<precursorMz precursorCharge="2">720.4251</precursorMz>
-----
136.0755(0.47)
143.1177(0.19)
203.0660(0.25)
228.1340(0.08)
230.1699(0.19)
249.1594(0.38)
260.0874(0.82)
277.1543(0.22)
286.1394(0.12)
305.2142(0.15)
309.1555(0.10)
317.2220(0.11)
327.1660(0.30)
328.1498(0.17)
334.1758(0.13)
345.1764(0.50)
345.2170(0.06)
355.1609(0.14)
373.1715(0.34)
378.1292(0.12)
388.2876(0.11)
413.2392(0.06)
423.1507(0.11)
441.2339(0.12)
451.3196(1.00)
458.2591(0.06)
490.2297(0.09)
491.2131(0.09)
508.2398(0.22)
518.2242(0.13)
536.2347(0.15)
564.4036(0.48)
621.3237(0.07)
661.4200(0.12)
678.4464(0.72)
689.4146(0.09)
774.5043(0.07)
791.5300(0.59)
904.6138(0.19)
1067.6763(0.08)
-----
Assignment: SDGIYIINLK[+304.2071]
Estimated confidence: very strong
Mods: a TMTpro tag on K10 | Intensity explained: 78% | Protein: Small ribosomal subunit protein uS2 (Rpsa, P14206) | Location: 43-52 | Observed mass: 1438.836 Da
Annotation:
-----
136.0755(0.47) (immonium Y)
143.1177(0.19) (?)
203.0660(0.25) (b2)
228.1340(0.08) (internal IN)
230.1699(0.19) (?)
249.1594(0.38) (internal IY-CO)
260.0874(0.82) (b3)
277.1543(0.22) (internal IY)
286.1394(0.12) (internal DGI)
305.2142(0.15) (whole tag)
309.1555(0.10) (?)
317.2220(0.11) (?)
327.1660(0.30) (?)
328.1498(0.17) (?)
334.1758(0.13) (internal GIY)
345.1764(0.50) (a4)
345.2170(0.06) (?)
355.1609(0.14) (b4-H2O)
373.1715(0.34) (b4)
378.1292(0.12) (?)
388.2876(0.11) (?)
413.2392(0.06) (?)
423.1507(0.11) (?)
441.2339(0.12) (?)
451.3196(1.00) (y1)
458.2591(0.06) (?)
490.2297(0.09) (?)
491.2131(0.09) (?)
508.2398(0.22) (a5)
518.2242(0.13) (b5-H2O)
536.2347(0.15) (b5)
564.4036(0.48) (y2)
621.3237(0.07) (?)
661.4200(0.12) (y3-NH3)
678.4464(0.72) (y3)
689.4146(0.09) (?)
774.5043(0.07) (y4-NH3)
791.5300(0.59) (y4)
904.6138(0.19) (y5)
1067.6763(0.08) (y6)
-----

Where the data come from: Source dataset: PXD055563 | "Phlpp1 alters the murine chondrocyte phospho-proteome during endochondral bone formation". Source organism: Mus musculus. Sample details: material: chondrocytes; extract: total protein (unenriched); fraction: 06. Digested with trypsin. Recorded on Orbitrap Fusion Lumos.